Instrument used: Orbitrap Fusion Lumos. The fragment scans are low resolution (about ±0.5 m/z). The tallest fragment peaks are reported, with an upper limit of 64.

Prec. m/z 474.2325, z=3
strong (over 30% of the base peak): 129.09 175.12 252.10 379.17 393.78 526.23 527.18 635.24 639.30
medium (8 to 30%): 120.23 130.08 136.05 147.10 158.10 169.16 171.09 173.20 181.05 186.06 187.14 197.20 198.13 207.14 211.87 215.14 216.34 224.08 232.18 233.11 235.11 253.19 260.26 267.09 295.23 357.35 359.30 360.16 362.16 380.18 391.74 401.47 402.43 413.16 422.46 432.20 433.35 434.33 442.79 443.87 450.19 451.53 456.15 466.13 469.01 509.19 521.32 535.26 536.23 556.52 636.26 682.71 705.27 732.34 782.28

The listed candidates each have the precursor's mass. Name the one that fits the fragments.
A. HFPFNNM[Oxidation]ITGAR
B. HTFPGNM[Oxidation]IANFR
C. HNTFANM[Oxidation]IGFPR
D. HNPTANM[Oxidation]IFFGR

Final answer: D, HNPTANM[Oxidation]IFFGR. The counts of b and y ions that match are 3 for A, 3 for B, 4 for C and 12 for D.

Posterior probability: 99%
Fragment assignments: 158.10 y1-NH3, 175.12 y1, 224.08 a2, 232.18 y2, 235.11 b2-NH3, 252.10 b2, 362.16 y3-NH3, 379.17 y3, 380.18 y3 isotope, 391.74 b7^2, 393.78 y6^2, 432.20 b4-H2O, 450.19 b4, 509.19 y4-NH3, 521.32 b5, 526.23 y4, 527.18 y4 isotope, 635.24 b6, 636.26 b6 isotope, 639.30 y5, 782.28 b7